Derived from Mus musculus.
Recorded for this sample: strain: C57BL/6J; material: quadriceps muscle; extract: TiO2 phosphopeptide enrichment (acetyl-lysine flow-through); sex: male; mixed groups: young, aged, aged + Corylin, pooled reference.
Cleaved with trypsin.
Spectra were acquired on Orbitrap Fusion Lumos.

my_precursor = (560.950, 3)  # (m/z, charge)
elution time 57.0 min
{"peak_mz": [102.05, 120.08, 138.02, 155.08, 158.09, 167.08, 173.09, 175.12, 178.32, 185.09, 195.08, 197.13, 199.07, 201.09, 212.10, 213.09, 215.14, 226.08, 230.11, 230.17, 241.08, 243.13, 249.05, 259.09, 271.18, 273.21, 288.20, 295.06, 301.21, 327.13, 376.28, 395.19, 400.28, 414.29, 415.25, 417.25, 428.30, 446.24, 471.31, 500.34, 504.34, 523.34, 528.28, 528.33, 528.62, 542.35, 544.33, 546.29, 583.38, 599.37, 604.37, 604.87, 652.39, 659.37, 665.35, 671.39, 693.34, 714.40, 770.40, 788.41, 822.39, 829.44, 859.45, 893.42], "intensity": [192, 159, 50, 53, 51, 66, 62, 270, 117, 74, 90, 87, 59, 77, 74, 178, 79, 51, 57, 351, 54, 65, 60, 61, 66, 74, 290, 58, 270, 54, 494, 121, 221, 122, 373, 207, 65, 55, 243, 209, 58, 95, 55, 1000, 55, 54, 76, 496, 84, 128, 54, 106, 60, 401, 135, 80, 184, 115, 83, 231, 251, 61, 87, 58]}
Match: [TMT6plex]-ANPEFAEAFYHR
Probability correct: 0.98
PTMs: a TMT 6/10/11-plex tag on the N-terminus
Elemental formula: C75[13C]4H110N19[15N]O21
Calculated monoisotopic mass: 1679.8259 Da
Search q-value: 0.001
Protein: Tetratricopeptide repeat domain 6 (Ttc6, G3UYY4)
Observed mass: 1679.828 Da
Stretches of unproven order: P3-F5, A8-H11
What each peak is: [(102.05, "E immonium"), (120.08, "F immonium"), (158.09, "y1-NH3"), (175.12, "y1"), (230.17, "whole tag"), (273.21, "a1"), (301.21, "b1"), (415.25, "b2"), (693.34, "y5"), (770.40, "b5-H2O"), (788.41, "b5"), (822.39, "y6"), (859.45, "b6"), (893.42, "y7")]